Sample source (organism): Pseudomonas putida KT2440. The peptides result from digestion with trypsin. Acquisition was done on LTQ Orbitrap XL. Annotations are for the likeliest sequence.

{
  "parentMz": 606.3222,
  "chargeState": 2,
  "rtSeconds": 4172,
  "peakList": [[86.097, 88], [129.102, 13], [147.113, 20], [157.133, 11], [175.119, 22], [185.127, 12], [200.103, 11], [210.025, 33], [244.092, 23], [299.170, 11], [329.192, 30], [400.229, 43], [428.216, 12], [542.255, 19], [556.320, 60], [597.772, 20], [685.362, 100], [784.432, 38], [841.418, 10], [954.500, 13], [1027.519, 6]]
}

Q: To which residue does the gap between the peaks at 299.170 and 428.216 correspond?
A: Observed difference: 129.046. Matching residue: glutamate (E). Residue mass: 129.043.

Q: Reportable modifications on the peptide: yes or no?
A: No, none.

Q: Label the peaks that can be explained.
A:
- y1 +R, 175.119
- y3 +PG, 329.192
- y4 +A, 400.229
- y6 +GV, 556.320
- y7 +E, 685.362
- y8 +V, 784.432
- y10 +NE, 1027.519
- b2 +IA, 185.127
- b3 +N, 299.170
- b4 +E, 428.216
- a2, 157.133
- NE internal, 244.092
- imm L/I, 86.097

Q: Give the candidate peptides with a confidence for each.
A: IANEVEGVAPGR - 99%

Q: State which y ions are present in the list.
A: y1, y3, y4, y6, y7, y8 and y10.